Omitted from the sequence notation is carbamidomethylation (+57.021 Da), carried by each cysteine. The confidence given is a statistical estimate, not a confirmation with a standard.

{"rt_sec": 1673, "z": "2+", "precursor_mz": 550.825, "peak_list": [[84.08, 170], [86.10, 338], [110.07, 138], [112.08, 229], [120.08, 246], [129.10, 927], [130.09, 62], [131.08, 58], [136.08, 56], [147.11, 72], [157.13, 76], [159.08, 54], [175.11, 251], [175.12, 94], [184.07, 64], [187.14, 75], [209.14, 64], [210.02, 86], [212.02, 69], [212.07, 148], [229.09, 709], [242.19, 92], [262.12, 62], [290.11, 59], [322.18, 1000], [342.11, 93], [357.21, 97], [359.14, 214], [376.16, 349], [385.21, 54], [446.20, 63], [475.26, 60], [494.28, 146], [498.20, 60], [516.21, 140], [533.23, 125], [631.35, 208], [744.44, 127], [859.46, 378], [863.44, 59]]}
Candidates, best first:
1. LKDLGVTQAR, probability 99%
PTMs: none | Molecular formula: C47H85N15O15 | Calculated mass: 1099.6350 Da | Bond coverage: 6 of 9 | Neutral mass: 1099.635 Da
Peak annotations:
  84.08 immonium K-NH3
  86.10 immonium L/I
  175.12 y1+
  242.19 b2+
  357.21 b3+
  475.26 y4+
  494.28 y9++
  631.35 y6+
  744.44 y7+
  859.46 y8+

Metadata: Digestion was done with trypsin. The mass spectrometer used was Q Exactive HF-X, with HCD as the fragmentation method.